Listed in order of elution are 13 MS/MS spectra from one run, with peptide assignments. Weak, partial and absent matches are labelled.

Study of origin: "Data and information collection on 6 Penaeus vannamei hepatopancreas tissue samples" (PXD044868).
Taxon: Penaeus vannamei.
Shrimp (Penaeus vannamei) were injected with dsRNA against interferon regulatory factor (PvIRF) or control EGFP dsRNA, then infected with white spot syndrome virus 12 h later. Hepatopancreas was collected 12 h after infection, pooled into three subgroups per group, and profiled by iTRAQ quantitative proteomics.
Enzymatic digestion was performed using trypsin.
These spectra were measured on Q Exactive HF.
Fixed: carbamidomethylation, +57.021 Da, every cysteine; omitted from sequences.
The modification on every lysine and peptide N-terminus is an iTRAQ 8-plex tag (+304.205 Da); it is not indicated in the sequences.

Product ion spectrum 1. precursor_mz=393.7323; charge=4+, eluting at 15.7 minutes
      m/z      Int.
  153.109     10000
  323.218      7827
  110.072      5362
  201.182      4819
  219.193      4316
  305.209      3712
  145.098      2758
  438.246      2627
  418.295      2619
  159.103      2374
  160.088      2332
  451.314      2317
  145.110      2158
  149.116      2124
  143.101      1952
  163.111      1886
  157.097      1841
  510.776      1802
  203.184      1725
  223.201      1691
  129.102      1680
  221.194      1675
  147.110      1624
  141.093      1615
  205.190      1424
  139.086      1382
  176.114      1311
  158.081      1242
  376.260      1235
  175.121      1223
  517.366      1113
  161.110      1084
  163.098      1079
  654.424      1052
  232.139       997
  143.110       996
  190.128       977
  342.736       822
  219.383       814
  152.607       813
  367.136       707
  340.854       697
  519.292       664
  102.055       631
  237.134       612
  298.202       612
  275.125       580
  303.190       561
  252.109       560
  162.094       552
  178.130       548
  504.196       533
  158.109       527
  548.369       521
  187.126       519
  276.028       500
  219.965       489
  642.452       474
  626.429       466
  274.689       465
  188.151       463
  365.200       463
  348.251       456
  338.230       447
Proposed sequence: unidentified

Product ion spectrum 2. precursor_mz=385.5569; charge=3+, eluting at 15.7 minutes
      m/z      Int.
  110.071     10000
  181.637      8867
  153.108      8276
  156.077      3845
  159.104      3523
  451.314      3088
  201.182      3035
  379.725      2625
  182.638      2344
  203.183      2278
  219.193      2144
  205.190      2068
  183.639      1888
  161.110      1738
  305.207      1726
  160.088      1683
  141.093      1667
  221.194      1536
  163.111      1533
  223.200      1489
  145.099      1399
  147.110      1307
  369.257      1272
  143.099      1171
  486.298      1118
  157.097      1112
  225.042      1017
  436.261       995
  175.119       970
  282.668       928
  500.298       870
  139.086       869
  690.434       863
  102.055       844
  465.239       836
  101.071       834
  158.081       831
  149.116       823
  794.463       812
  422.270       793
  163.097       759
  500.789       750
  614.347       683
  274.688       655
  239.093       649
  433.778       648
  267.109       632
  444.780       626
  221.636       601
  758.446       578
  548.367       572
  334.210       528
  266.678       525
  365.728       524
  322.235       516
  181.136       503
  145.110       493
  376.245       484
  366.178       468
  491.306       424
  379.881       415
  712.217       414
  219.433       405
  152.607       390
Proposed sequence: ARPEIQH
How sure: about even
Matched peaks:
101.071 → immonium Q
102.055 → immonium E
110.071 → immonium H
156.077 → y1
266.678 → b2++
267.109 → y2-NH3
376.245 → b1
379.725 → b4++
379.881 → prec-NH3+++
436.261 → b5++
500.298 → b6++
758.446 → b4

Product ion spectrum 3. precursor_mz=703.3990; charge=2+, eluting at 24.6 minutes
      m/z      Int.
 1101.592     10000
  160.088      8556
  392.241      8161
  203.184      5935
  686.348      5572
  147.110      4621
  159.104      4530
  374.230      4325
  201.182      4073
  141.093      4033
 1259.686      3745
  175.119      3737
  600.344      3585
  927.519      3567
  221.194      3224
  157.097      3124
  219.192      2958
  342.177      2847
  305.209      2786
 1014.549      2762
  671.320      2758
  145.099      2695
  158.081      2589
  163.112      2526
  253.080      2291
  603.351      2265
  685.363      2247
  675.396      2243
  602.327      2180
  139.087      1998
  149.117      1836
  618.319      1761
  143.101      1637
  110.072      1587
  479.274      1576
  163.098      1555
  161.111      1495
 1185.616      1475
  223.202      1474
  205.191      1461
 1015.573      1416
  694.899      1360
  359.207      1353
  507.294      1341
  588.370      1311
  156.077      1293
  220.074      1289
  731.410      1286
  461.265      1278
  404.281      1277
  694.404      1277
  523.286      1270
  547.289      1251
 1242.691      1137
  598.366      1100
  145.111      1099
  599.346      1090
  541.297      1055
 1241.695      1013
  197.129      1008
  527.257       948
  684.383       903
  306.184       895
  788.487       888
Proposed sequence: SSPVLASTPSR
How sure: almost certain
Mass error: -3.2 ppm
Matched intensity: 22%
Protein match: alpha-mannosidase (C7M84_003703, A0A3R7QFZ9)
Taxon: Penaeus vannamei
Termini: one end was not made by the enzyme
Matched peaks:
175.119 → y1
342.177 → y3-NH3
359.207 → y3
392.241 → b1
461.265 → b2-H2O
479.274 → b2
547.289 → y5
618.319 → y6
675.396 → b4
694.404 → prec-H2O++
694.899 → prec-NH3++
731.410 → y7
788.487 → b5
927.519 → y9
1014.549 → y10

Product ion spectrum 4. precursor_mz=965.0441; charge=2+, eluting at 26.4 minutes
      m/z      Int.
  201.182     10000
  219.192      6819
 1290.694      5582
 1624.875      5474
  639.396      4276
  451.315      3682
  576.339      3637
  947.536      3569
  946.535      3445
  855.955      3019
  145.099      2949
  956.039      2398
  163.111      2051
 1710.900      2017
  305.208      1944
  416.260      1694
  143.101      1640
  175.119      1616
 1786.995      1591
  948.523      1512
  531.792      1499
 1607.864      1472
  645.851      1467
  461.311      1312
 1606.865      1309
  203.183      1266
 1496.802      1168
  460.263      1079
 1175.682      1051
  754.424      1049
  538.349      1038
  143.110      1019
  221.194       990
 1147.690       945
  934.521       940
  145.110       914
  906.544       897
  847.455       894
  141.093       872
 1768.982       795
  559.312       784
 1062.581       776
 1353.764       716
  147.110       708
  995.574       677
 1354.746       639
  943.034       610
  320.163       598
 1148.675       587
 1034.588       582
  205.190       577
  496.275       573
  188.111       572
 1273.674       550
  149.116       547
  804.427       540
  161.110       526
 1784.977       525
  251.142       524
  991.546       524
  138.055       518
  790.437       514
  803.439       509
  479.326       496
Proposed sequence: RDGTSIGAIDTSK
How sure: almost certain
Mass error: -2.7 ppm
Matched intensity: 32%
Protein match: Citrate synthase (C7M84_012693, A0A423SYM7)
Taxon: Penaeus vannamei
Termini: one end was not made by the enzyme
Matched peaks:
451.315 → y1
461.311 → b1
496.275 → b7++
531.792 → b8++
538.349 → y2
559.312 → b2-NH3
576.339 → b2
639.396 → y3
645.851 → b10++
754.424 → y4
803.439 → b5-H2O
934.521 → b6
956.039 → prec-H2O++
991.546 → b7
995.574 → y7
1034.588 → a8
1062.581 → b8
1175.682 → b9
1273.674 → b10-NH3
1290.694 → b10
1353.764 → y11

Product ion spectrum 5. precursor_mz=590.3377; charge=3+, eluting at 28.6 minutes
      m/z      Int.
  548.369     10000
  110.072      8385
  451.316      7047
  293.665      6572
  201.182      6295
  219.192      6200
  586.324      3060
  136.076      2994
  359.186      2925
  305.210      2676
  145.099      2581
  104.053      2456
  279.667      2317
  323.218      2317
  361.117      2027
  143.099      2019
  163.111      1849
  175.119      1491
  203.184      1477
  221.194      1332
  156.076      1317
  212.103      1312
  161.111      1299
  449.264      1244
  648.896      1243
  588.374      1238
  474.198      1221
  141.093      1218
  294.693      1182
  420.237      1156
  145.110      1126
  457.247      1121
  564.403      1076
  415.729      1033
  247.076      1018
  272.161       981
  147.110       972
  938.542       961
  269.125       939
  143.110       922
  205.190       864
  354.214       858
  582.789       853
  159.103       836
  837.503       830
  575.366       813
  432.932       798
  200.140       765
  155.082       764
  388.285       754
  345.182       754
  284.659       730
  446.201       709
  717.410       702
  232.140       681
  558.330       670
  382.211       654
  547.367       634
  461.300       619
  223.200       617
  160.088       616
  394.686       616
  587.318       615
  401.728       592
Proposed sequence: GSHMLTGSELK selected as M+1
How sure: almost certain
Matched intensity: 45%
Matched peaks:
104.053 → immonium M
110.072 → immonium H
272.161 → LTG internal
284.659 → b3-H2O++
293.665 → b3++
305.210 → tag ion
359.186 → b4++
415.729 → b5++
449.264 → b2
451.316 → y1
457.247 → b6-H2O++
547.367 → y2-NH3
548.369 → y2-NH3 isotope
558.330 → a3
564.403 → y2
586.324 → b3
837.503 → y5
938.542 → y6

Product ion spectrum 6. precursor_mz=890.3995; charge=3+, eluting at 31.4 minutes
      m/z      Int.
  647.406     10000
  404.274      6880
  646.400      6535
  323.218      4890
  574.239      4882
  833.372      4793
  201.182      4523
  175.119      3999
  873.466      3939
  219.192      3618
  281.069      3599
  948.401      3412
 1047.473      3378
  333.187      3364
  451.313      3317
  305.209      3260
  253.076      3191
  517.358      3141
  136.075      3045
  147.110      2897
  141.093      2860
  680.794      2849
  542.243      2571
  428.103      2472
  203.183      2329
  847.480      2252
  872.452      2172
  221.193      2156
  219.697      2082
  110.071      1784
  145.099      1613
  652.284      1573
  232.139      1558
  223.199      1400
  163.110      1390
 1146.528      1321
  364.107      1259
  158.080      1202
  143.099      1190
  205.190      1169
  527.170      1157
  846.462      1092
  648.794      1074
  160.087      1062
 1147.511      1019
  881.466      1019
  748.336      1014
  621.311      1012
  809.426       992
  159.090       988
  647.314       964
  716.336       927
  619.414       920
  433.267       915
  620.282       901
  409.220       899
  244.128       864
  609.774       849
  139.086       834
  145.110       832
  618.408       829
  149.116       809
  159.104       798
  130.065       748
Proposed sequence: CHM(ox)VSN(-nh3)DVGGYVVDGEAQDTGR
How sure: more likely than not
Matched peaks:
110.071 → immonium H
136.075 → immonium Y
175.119 → y1
232.139 → y2
333.187 → y3
574.239 → b7++
647.314 → y6
652.284 → b9++
680.794 → b10++
833.372 → y8
948.401 → y9
1047.473 → y10
1146.528 → y11

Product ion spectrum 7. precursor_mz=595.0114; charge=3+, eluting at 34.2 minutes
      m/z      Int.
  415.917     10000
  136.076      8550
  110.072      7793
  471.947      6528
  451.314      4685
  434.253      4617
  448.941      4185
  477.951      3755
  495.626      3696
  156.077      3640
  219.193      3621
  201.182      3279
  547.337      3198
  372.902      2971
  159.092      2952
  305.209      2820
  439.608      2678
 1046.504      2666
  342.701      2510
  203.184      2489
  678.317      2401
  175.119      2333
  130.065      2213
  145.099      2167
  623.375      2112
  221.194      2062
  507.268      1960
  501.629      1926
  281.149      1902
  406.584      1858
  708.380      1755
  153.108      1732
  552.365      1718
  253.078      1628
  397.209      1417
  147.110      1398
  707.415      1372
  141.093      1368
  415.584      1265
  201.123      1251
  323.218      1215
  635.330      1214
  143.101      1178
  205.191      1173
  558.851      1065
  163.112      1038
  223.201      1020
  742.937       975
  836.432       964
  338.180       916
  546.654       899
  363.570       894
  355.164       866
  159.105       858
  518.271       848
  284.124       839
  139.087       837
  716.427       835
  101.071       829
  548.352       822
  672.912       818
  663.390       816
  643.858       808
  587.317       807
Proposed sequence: EIHKEVSAYV
How sure: almost certain
Mass error: -0.7 ppm
Matched intensity: 25%
Termini: one end was not made by the enzyme
Matched peaks:
110.072 → immonium H
136.076 → immonium Y
281.149 → y2
342.701 → b3++
434.253 → b1
547.337 → b2
558.851 → b4++
623.375 → b5++
672.912 → b6++
707.415 → b7-H2O++
716.427 → b7++
742.937 → b8-H2O++

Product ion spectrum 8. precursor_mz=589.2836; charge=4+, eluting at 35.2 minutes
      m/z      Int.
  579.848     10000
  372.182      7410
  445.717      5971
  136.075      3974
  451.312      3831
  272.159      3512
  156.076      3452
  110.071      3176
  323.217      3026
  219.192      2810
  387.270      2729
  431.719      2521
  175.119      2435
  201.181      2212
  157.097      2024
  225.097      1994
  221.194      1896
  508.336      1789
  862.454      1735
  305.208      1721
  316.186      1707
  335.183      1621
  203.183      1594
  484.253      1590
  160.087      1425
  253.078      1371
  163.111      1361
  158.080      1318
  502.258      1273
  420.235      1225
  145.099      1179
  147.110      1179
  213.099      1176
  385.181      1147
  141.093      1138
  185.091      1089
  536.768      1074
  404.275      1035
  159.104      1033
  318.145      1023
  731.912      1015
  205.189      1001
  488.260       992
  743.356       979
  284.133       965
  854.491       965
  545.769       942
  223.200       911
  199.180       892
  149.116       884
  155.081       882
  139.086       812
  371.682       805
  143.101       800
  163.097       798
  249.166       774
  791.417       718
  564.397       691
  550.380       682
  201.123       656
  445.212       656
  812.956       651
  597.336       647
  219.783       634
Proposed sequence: SHSCGGSIFNENYIVTAGH
How sure: highly likely
Mass error: -0.5 ppm
Matched intensity: 24%
Protein match: Trypsin 3 (C7M84_020195, A0A3R7PD60)
Taxon: Penaeus vannamei
Termini: one end was not made by the enzyme
Matched peaks:
110.071 → immonium H
136.075 → immonium Y
156.076 → y1
213.099 → y2
272.159 → VTA internal
284.133 → y3
385.181 → y4
445.717 → b6++
484.253 → y5
536.768 → b8-H2O++
545.769 → b8++
597.336 → y6

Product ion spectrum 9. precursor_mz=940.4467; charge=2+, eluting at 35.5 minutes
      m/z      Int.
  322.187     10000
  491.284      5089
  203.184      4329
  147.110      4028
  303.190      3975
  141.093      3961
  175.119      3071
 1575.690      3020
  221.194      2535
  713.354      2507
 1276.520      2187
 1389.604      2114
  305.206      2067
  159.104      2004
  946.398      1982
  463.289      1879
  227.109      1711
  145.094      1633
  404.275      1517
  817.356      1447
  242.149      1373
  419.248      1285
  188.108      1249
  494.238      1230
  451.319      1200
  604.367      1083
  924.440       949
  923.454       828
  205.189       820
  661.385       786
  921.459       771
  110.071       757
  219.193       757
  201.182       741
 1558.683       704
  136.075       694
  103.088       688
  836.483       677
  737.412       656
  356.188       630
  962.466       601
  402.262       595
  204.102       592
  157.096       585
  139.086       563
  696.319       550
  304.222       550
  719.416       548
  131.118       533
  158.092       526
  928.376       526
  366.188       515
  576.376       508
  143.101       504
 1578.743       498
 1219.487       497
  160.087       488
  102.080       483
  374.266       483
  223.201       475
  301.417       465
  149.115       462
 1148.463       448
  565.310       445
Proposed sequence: WIGASDEGHEGDFR
How sure: almost certain
Mass error: -0.8 ppm
Matched intensity: 40%
Termini: one end was not made by the enzyme
Matched peaks:
110.071 → immonium H
158.092 → y1-NH3
175.119 → y1
242.149 → IGA internal
322.187 → y2
463.289 → a1
491.284 → b1
494.238 → y4
576.376 → a2
604.367 → b2
661.385 → b3
817.356 → y7
928.376 → y8-H2O
946.398 → y8
1148.463 → y10
1219.487 → y11
1276.520 → y12
1389.604 → y13
1558.683 → b12

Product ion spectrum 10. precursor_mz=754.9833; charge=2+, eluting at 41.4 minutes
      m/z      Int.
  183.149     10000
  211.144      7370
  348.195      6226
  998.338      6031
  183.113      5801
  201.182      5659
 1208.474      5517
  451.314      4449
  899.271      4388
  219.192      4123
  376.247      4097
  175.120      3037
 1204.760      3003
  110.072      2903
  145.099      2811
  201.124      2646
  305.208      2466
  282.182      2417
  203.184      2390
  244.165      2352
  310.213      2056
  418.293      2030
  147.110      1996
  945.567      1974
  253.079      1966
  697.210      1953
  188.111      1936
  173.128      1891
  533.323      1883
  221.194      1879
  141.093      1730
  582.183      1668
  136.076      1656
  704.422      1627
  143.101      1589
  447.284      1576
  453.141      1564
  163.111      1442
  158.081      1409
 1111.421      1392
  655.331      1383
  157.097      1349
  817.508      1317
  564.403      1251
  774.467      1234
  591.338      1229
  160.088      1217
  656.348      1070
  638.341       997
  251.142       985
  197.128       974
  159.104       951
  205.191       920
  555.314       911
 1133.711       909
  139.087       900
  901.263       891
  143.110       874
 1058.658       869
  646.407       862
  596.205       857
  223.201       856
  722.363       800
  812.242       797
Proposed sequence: AAGSILQLK
How sure: highly likely
Mass error: -1.8 ppm
Matched intensity: 13%
Protein match: Oplophorus-luciferin 2-monooxygenase non-catalytic subunit (C7M84_006062, A0A423TG08)
Taxon: Penaeus vannamei
Termini: one end was not made by the enzyme
Matched peaks:
376.247 → b1
447.284 → b2
451.314 → y1
564.403 → y2
591.338 → b4
704.422 → b5
817.508 → b6
945.567 → b7
1058.658 → b8
1133.711 → y8

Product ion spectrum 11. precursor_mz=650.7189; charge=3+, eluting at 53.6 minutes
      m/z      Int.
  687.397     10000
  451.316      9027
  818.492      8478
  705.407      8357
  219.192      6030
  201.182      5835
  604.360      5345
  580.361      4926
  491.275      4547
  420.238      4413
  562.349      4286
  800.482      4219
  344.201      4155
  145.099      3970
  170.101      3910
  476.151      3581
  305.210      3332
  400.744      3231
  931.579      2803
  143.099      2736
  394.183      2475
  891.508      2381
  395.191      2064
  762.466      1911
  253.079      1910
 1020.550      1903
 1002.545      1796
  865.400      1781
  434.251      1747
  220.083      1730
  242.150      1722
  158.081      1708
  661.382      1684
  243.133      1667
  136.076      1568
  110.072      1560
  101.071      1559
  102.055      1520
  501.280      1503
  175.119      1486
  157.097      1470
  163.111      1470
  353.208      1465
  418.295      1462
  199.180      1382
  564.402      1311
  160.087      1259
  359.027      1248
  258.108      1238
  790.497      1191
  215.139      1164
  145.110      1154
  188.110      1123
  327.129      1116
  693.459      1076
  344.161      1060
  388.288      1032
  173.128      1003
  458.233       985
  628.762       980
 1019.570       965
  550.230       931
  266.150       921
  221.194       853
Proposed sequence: DALTLIQES(-h2o)IEK
How sure: highly likely
Mass error: +2.8 ppm
Matched intensity: 54%
Protein match: phosphopyruvate hydratase (eno, G3GDU2)
Taxon: Penaeus vannamei
Matched peaks:
101.071 → immonium Q
102.055 → immonium E
215.139 → LT internal
242.150 → IQ internal
243.133 → IE internal
258.108 → QE internal
305.210 → tag ion
327.129 → QES(-h2o) internal
420.238 → b1
451.316 → y1
491.275 → b2
501.280 → y6-H2O++
562.349 → y2-H2O
580.361 → y2
604.360 → b3
687.397 → b4-H2O
705.407 → b4
762.466 → y4
790.497 → a5
800.482 → b5-H2O
818.492 → b5
891.508 → y5
931.579 → b6
1002.545 → y6-NH3
1019.570 → y6

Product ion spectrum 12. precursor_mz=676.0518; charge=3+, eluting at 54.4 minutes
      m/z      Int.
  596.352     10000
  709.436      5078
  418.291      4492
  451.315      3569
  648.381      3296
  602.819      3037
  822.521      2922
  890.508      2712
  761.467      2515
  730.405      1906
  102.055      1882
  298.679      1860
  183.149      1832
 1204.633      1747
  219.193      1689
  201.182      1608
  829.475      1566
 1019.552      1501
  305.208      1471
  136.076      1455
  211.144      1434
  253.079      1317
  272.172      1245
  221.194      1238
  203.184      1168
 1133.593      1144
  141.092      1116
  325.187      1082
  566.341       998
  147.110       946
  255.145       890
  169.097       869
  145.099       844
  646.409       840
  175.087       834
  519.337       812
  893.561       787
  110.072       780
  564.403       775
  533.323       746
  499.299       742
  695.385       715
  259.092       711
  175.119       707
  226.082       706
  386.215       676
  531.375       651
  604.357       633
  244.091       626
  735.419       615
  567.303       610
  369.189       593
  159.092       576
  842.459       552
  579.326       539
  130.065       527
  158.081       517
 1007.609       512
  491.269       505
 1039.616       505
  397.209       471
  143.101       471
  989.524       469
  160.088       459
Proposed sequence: LTELEENAIIPLNPR
How sure: almost certain
Mass error: -3.8 ppm
Matched intensity: 59%
Protein match: Putative leucine-rich glioma-inactivated protein 1-like (C7M84_006289, A0A3R7MFS1)
Taxon: Penaeus vannamei
Termini: one end was not made by the enzyme
Matched peaks:
102.055 → immonium E
175.119 → y1
183.149 → IP-CO internal
211.144 → IP internal
226.082 → EN-H2O internal
244.091 → EN internal
255.145 → y2-NH3
259.092 → EE internal
272.172 → y2
298.679 → y5++
325.187 → PLN internal
369.189 → y3-NH3
386.215 → y3
418.291 → b1
499.299 → y4
519.337 → b2
579.326 → y5-NH3
596.352 → y5
648.381 → b3
709.436 → y6
761.467 → b4
822.521 → y7
890.508 → b5
893.561 → y8
1007.609 → y9
1019.552 → b6
1133.593 → b7
1204.633 → b8

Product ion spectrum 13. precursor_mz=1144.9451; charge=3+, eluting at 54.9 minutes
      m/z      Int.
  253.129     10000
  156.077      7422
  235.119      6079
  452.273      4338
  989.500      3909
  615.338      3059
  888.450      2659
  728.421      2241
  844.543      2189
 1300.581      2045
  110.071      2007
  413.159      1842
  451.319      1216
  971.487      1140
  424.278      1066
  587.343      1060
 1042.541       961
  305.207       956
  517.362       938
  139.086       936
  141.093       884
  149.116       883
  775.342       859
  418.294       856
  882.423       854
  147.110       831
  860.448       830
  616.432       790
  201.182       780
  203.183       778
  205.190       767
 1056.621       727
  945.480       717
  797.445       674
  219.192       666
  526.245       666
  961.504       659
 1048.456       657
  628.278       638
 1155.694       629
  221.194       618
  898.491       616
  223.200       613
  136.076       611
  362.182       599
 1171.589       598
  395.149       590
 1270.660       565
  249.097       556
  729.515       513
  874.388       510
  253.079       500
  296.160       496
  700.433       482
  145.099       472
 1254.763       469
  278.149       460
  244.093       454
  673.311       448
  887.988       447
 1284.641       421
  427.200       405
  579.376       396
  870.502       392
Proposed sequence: LVVLDPDVVNYNEFQIVEGN(deam)QYQK
How sure: more likely than not
Lower-ranked matches: LVVLDPDVVNYNEFQIVEGNQ(deam)YQK, less likely
Protein match: Neural-cadherin (C7M84_013360, A0A3R7PEK9)
Taxon: Penaeus vannamei
Matched peaks for the first candidate:
136.076 → immonium Y
418.294 → b1
451.319 → y1
517.362 → b2
579.376 → y2
616.432 → b3
729.515 → b4
844.543 → b5
870.502 → y4
1042.541 → y6
1056.621 → b7
1155.694 → b8
1171.589 → y7
1254.763 → b9
1270.660 → y8